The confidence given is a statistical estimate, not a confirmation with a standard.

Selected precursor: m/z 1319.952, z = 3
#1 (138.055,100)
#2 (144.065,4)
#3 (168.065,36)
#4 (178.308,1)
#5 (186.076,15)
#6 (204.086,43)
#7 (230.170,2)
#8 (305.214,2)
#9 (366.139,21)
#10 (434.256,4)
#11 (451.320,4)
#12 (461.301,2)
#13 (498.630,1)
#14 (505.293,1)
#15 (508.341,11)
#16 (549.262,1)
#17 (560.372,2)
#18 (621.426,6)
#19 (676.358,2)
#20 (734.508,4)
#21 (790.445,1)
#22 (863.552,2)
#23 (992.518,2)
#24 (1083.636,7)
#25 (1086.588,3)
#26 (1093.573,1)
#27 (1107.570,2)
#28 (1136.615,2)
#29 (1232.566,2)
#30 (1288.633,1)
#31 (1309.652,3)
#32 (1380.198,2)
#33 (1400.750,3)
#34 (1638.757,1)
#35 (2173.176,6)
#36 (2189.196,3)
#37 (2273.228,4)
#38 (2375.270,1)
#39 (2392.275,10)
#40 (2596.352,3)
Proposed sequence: (tmtpro)-EAGNITTDGYEILGK(tmtpro) carrying about 1769 Da of N-glycan of unsettled composition
Posterior probability: 0.90
Other candidates: none
Measured neutral mass: 3956.834 Da
Fragment annotation:
#1 (138.055,100) [HexNAc fragment]
#2 (144.065,4) [HexNAc fragment]
#3 (168.065,36) [HexNAc-2H2O]
#4 (178.308,1) [?]
#5 (186.076,15) [HexNAc-H2O]
#6 (204.086,43) [HexNAc]
#7 (230.170,2) [?]
#8 (305.214,2) [cleaved tag]
#9 (366.139,21) [HexHexNAc]
#10 (434.256,4) [b1+]
#11 (451.320,4) [y1+]
#12 (461.301,2) [?]
#13 (498.630,1) [?]
#14 (505.293,1) [b2+]
#15 (508.341,11) [y2+]
#16 (549.262,1) [?]
#17 (560.372,2) [?]
#18 (621.426,6) [y3+]
#19 (676.358,2) [b4+]
#20 (734.508,4) [y4+]
#21 (790.445,1) [?]
#22 (863.552,2) [y5+]
#23 (992.518,2) [?]
#24 (1083.636,7) [y7+]
#25 (1086.588,3) [?]
#26 (1093.573,1) [?]
#27 (1107.570,2) [?]
#28 (1136.615,2) [?]
#29 (1232.566,2) [?]
#30 (1288.633,1) [?]
#31 (1309.652,3) [?]
#32 (1380.198,2) [?]
#33 (1400.750,3) [y10+]
#34 (1638.757,1) [?]
#35 (2173.176,6) [?]
#36 (2189.196,3) [Y0+]
#37 (2273.228,4) [?]
#38 (2375.270,1) [?]
#39 (2392.275,10) [Y1+]
#40 (2596.352,3) [?]

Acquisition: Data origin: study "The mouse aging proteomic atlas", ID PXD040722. Sample source (organism): Mus musculus. Sample details: strain: C57BL/6J; genotype: wild type; mixed in run: ages 6, 15, 24 and 30 months. Proteolysis: trypsin. Spectra from Orbitrap Fusion Lumos.